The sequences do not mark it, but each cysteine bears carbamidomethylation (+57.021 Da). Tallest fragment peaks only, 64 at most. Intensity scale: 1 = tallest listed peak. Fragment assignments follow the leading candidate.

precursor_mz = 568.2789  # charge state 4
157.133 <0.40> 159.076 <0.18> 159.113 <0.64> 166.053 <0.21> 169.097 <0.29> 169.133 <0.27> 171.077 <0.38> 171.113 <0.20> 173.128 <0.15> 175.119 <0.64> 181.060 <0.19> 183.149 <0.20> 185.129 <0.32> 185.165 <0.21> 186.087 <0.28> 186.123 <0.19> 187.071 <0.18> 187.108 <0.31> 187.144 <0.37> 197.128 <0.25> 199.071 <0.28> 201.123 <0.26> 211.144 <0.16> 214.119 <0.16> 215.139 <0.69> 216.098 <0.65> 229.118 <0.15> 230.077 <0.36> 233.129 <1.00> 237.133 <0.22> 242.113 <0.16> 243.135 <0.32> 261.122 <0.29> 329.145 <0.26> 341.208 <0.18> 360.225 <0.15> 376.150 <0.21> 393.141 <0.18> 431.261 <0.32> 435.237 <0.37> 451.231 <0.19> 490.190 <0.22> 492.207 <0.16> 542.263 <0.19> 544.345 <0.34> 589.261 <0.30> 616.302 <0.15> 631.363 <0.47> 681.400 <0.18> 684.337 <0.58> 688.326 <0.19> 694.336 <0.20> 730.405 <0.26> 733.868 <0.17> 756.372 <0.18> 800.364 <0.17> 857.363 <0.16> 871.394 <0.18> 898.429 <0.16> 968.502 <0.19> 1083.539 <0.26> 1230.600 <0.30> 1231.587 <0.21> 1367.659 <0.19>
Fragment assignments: y3 +NVK at 360.23 | y4 +A at 431.26 | y5 +L at 544.35 | y6 +H at 681.40 | y6^2+ at 341.21 | y9 +GET at 968.50 | y10 +D at 1083.54 | y11 +F at 1230.60 | y12 +H at 1367.66 | y12^2+ at 684.34 | y13^2+ +V at 733.87 | b2 +TN at 216.10 | b2-17 at 199.07 | int. DNV at 329.15 | int. PYD at 376.15 | int. YDN at 393.14 | int. NPYD at 490.19 | int. YDNV at 492.21 | int. PYDNV at 589.26 | int. PYDNVV at 688.33
Assignment: TNPYDNVVHFDGETHLANVK, probability 99%
Modifications: none; Monoisotopic mass: 2269.0764 Da; Explained intensity: 30%; Source protein: Protein TolB (tag-10, G5EG67); Protein positions: 55-74; Precursor neutral mass: 2269.086 Da; Specificity: one end was not made by the enzyme; Order taken from the database: T1-N2, P3-V7, G12-T14, N18-K20

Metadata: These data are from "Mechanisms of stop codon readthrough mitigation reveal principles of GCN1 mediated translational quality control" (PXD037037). Species in the dataset: Caenorhabditis elegans and Homo sapiens. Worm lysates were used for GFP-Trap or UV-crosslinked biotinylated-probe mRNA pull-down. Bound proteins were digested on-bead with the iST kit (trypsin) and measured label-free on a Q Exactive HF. Enzymatic digestion was performed using trypsin. Run on Q Exactive HF, fragmented with HCD.